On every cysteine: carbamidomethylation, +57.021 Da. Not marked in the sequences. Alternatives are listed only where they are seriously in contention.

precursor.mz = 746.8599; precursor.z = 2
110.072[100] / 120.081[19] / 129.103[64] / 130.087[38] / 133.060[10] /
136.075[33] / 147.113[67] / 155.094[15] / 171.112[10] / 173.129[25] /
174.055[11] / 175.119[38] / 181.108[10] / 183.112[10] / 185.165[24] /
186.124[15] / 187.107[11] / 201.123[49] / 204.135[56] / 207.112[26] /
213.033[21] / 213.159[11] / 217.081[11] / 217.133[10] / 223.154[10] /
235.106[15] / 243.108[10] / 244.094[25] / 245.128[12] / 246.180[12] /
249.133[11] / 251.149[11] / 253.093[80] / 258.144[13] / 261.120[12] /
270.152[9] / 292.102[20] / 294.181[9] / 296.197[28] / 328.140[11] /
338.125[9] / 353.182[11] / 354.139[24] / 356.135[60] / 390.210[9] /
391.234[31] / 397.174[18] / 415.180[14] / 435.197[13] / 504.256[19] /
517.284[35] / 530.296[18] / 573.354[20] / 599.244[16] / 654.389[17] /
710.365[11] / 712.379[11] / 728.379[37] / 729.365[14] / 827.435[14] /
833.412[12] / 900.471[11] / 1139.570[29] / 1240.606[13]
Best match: HDTPAGSPYGYTVK
Match confidence: 90%
Modified residues: none
Chemical formula: C67H97N17O22
Calculated mass: 1491.6994 Da
Matched intensity: 33%
Backbone bonds with an ion: 5 of 13
Organism: Caenorhabditis elegans
Precursor neutral mass: 1491.705 Da
Fragment ions:
147.113	y1+
246.180	y2+
827.435	y7+
1139.570	y11+
1240.606	y12+
253.093	b2+
354.139	b3+
129.103	y1-H2O+
130.087	y1-NH3+
110.072	immonium H
136.075	immonium Y

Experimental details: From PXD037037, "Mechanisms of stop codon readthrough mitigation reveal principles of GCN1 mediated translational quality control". Species in the dataset: Caenorhabditis elegans and Homo sapiens. Worm lysates were used for GFP-Trap or UV-crosslinked biotinylated-probe mRNA pull-down. Bound proteins were digested on-bead with the iST kit (trypsin) and measured label-free on a Q Exactive HF. Digest: trypsin. MS/MS on Q Exactive HF, fragmentation by HCD.